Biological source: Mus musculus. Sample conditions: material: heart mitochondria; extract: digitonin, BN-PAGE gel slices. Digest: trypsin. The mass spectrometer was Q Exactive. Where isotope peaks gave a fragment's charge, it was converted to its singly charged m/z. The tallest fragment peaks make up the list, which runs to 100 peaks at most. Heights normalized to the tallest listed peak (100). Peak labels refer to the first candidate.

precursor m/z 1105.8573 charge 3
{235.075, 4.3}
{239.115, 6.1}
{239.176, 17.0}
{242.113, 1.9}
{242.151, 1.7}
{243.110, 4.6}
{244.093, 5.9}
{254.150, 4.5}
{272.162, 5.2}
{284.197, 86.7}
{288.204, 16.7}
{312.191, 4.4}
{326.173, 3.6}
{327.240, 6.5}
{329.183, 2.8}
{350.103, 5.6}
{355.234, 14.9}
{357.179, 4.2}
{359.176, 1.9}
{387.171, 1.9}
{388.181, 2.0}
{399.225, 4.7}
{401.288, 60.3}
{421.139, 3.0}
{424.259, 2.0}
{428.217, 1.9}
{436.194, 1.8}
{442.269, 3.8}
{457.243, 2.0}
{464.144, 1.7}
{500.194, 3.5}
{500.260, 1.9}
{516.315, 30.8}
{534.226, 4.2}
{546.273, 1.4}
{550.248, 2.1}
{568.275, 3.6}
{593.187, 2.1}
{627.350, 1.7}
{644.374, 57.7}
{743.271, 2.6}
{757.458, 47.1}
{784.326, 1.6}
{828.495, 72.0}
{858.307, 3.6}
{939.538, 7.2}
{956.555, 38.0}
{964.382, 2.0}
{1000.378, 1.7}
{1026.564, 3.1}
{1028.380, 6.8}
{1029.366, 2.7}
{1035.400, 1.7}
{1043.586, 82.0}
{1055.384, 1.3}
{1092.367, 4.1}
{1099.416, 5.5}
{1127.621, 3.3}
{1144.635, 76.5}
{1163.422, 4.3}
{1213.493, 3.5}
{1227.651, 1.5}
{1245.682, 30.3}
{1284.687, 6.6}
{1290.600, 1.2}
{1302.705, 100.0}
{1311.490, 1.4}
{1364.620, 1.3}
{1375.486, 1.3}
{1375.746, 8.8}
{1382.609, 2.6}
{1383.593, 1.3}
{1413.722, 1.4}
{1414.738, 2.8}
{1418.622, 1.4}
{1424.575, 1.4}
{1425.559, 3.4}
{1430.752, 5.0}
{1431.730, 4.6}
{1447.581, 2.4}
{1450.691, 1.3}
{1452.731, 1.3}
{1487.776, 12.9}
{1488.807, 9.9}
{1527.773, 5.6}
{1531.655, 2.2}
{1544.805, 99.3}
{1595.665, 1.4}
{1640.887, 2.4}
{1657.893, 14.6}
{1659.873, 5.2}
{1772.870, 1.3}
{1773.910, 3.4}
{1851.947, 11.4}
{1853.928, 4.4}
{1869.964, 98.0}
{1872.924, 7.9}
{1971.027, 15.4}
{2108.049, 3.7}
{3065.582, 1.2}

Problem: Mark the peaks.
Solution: 1302.705 [y12], 1544.805 [y15], 1869.964 [y18], 284.197 [b3], 1043.586 [y9], 1144.635 [y10], 828.495 [y7], 401.288 [y3], 644.374 [y5], 757.458 [y6], 956.555 [y8], 516.315 [y4], 1245.682 [y11], 288.204 [y2], 1971.027 [y19], 355.234 [b4], 1657.893 [y16], 1487.776 [y14], 1851.947 [y18-18], 1284.687 [y12-18], 327.240 [a4], 239.115 [internal HT], 244.093 [internal NE], 350.103 [internal SM[+15.9949]D], 1527.773 [y15-17], 272.162 [internal LAS], 1430.752 [y13], 243.110 [internal GGQ], 254.150 [internal LAS-18], 235.075 [internal SM[+15.9949]], 357.179 [internal IQD], 442.269 [b5], 568.275 [internal PDIGGQ], 326.173 [internal PDI], 500.194 [internal NM[+15.9949]HT], 1026.564 [y9-17], 421.139 [internal ASM[+15.9949]D], 1382.609 [b13-64], 388.181 [internal QGTT], 424.259 [b5-18], 428.217 [internal AIQD], 242.151 [internal IQ], 464.144 [internal SM[+15.9949]DN], 627.350 [y5-17]

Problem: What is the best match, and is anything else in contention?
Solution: AVLASM[+15.9949]DNENM[+15.9949]HTPDIGGQGTTSQAIQDIIR (confidence 99%)

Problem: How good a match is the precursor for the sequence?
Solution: The m/z calculates to 1105.8575, so the error is -0.2 ppm.

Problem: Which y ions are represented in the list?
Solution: y2, y3, y4, y5, y6, y7, y8, y9, y10, y11, y12, y13, y14, y15, y16, y18 and y19.

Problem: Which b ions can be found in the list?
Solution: b3, b4 and b5.

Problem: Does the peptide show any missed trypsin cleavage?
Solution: None were missed.